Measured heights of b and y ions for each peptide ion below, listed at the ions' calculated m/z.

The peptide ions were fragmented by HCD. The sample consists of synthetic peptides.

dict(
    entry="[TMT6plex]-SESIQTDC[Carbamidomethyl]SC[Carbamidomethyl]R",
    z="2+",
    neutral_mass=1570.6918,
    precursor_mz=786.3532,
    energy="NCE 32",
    ions=[(175.12,18,"y1"),(317.20,15,"b1"),(335.15,4,"y2"),(422.18,5,"y3"),(446.24,28,"b2"),(533.28,18,"b3"),(582.21,100,"y4"),(646.36,25,"b4"),(697.24,9,"y5"),(774.42,30,"b5"),(798.29,13,"y6"),(875.47,10,"b6"),(926.35,15,"y7"),(990.49,84,"b7"),(1039.43,11,"y8"),(1126.46,31,"y9"),(1150.52,10,"b8"),(1237.56,8,"b9"),(1255.50,13,"y10"),(1397.59,10,"b10")]
)

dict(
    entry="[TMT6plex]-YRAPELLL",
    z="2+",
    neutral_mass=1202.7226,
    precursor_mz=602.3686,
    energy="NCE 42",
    ions=[(132.10,7,"y1"),(245.19,11,"y2"),(359.22,5,"b4++"),(393.23,6,"b1"),(423.74,100,"b5++"),(480.28,24,"b6++"),(536.82,7,"b7++"),(549.33,7,"b2"),(584.37,2,"y5"),(620.37,2,"b3"),(811.50,1,"y7"),(846.47,25,"b5"),(959.55,7,"b6")]
)

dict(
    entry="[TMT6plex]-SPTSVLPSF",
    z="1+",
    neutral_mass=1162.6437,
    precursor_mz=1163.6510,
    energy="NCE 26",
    ions=[(317.20,5,"b1"),(350.17,2,"y3"),(515.30,3,"b3"),(602.33,8,"b4"),(701.40,40,"b5"),(814.49,100,"b6"),(847.46,6,"y8"),(911.54,2,"b7"),(998.57,6,"b8")]
)

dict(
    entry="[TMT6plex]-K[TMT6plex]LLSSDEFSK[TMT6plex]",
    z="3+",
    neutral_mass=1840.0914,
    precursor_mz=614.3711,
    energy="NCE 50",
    ions=[(294.22,100,"b1++"),(350.76,52,"b2++"),(376.28,48,"y1"),(407.30,28,"b3++"),(450.82,12,"b4++"),(463.31,64,"y2"),(494.33,6,"b5++"),(551.85,61,"b6++"),(587.43,63,"b1"),(610.38,23,"y3"),(616.37,5,"b7++"),(700.51,19,"b2"),(739.42,14,"y4"),(813.60,8,"b3"),(854.45,3,"y5"),(900.63,4,"b4"),(941.48,4,"y6"),(987.66,1,"b5"),(1028.51,5,"y7"),(1102.69,15,"b6"),(1141.59,2,"y8"),(1231.73,1,"b7")]
)

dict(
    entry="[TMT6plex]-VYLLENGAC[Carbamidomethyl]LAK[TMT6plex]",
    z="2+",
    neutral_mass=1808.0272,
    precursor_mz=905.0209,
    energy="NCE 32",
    ions=[(329.24,100,"b1"),(376.28,78,"y1"),(447.31,44,"y2"),(492.30,79,"b2"),(560.40,24,"y3"),(605.39,93,"b3"),(718.47,63,"b4"),(720.43,35,"y4"),(740.91,3,"y11++"),(791.46,17,"y5"),(847.51,60,"b5"),(848.49,56,"y6"),(961.56,27,"b6"),(962.53,65,"y7"),(1018.58,14,"b7"),(1089.61,20,"b8"),(1091.57,59,"y8"),(1204.66,53,"y9"),(1249.64,15,"b9"),(1317.74,31,"y10"),(1362.73,13,"b10"),(1433.77,19,"b11"),(1480.80,50,"y11")]
)

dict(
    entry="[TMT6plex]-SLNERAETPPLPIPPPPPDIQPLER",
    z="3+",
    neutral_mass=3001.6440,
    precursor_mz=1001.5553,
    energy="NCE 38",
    ions=[(175.12,12,"y1"),(304.16,1,"y2"),(317.20,3,"b1"),(415.24,3,"b5++"),(430.29,2,"b2"),(450.76,1,"b6++"),(484.26,14,"y8++"),(514.30,13,"y4"),(515.28,9,"b7++"),(532.79,100,"y9++"),(565.80,11,"b8++"),(581.32,71,"y10++"),(614.33,16,"b9++"),(629.84,57,"y11++"),(642.36,5,"y5"),(662.86,33,"b10++"),(673.37,2,"b4"),(678.37,23,"y12++"),(719.40,86,"b11++"),(755.44,44,"y6"),(767.92,45,"b12++"),(824.47,34,"b13++"),(829.47,2,"b5"),(870.47,5,"y7"),(872.99,4,"b14++"),(900.51,2,"b6"),(921.52,1,"b15++"),(967.52,23,"y8"),(970.05,2,"b16++"),(1029.55,6,"b7"),(1064.57,27,"y9"),(1130.60,6,"b8"),(1161.63,42,"y10"),(1258.68,26,"y11"),(1355.73,34,"y12"),(1437.79,9,"b11"),(1468.82,2,"y13"),(1534.84,2,"b12"),(1565.87,4,"y14"),(1647.93,10,"b13")]
)

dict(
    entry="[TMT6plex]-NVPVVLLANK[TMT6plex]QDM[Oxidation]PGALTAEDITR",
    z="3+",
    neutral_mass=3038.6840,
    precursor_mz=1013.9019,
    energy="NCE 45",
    ions=[(175.12,19,"y1"),(276.17,4,"y2"),(344.21,100,"b1"),(389.25,26,"y3"),(443.28,40,"b2"),(504.28,9,"y4"),(540.33,5,"b3"),(633.32,2,"y5"),(639.40,17,"b4"),(704.36,5,"y6"),(738.47,15,"b5"),(753.99,1,"b10++"),(805.41,3,"y7"),(851.56,8,"b6"),(875.53,2,"b12++"),(918.49,3,"y8"),(964.64,3,"b7"),(989.53,2,"y9"),(1035.68,2,"b8"),(1046.55,3,"y10"),(1143.60,13,"y11")]
)

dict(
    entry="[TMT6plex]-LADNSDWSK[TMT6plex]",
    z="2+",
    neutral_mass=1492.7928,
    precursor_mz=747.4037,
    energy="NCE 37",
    ions=[(343.25,59,"b1"),(376.28,43,"y1"),(414.29,29,"b2"),(463.31,41,"y2"),(529.32,97,"b3"),(643.36,18,"b4"),(649.39,96,"y3"),(730.39,12,"b5"),(764.41,14,"y4"),(845.42,100,"b6"),(851.45,18,"y5"),(965.49,45,"y6"),(1031.50,15,"b7"),(1080.52,17,"y7"),(1118.53,10,"b8"),(1151.55,35,"y8")]
)

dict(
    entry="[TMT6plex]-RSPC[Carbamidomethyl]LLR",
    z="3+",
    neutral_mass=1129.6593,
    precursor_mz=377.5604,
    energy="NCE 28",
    ions=[(175.12,87,"y1"),(193.64,34,"b1++"),(201.15,5,"y3++"),(237.16,40,"b2++"),(285.68,28,"b3++"),(288.20,57,"y2"),(329.69,33,"y5++"),(365.70,51,"b4++"),(373.20,7,"y6++"),(401.29,100,"y3"),(422.24,73,"b5++"),(478.78,96,"b6++"),(561.32,36,"y4"),(570.36,11,"b3"),(658.37,39,"y5"),(745.40,8,"y6"),(843.47,5,"b5")]
)

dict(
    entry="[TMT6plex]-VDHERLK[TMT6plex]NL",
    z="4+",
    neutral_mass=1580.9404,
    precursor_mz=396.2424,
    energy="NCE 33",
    ions=[(132.10,11,"y1"),(289.49,6,"b5+++"),(291.17,17,"b3++"),(329.24,17,"b1"),(355.69,4,"b4++"),(380.23,15,"y7+++"),(433.74,6,"b5++"),(436.80,17,"y5++"),(444.27,100,"b2"),(446.27,23,"b7+++"),(484.29,51,"b8+++"),(501.32,74,"y6++"),(569.85,11,"y7++"),(581.32,6,"b3"),(603.40,4,"y3"),(627.36,9,"y8++")]
)

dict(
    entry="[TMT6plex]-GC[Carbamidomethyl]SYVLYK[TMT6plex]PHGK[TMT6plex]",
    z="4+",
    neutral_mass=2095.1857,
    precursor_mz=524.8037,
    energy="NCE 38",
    ions=[(285.68,54,"y3++"),(287.19,4,"b1"),(334.21,33,"y4++"),(342.23,6,"y5+++"),(376.28,16,"y1"),(396.58,11,"y6+++"),(433.30,91,"y2"),(447.22,18,"b2"),(467.30,4,"y8+++"),(512.84,59,"y5++"),(534.25,97,"b3"),(570.36,34,"y3"),(594.37,82,"y6++"),(650.91,91,"y7++"),(667.41,87,"y4"),(697.32,100,"b4"),(700.44,26,"y8++"),(715.40,45,"b8++"),(781.98,2,"y9++"),(796.39,46,"b5"),(825.49,1,"y10++"),(909.47,14,"b6"),(1072.53,2,"b7")]
)